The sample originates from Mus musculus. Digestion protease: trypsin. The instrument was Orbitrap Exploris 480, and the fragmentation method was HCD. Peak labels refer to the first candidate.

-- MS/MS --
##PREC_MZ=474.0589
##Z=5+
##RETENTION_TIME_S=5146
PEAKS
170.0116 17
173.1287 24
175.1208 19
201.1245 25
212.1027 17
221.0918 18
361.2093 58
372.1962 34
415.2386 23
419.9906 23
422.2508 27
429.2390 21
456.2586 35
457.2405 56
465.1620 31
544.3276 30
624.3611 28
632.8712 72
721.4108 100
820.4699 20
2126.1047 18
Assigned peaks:
y(5)	624.3611
y(6)	721.4108
y(6)(2+)	361.2093
y(7)	820.4699
y(11)(2+)	632.8712
y(11)(3+)	422.2508
a(2)	201.1245
internal PN	212.1027
internal GY	221.0918
internal DGYE	465.1620
internal PPHLV	544.3276
Peptide call: LDGYELPNSLPPHLVPPSHRK
ID confidence: 0.60
Observed mass: 2365.258 Da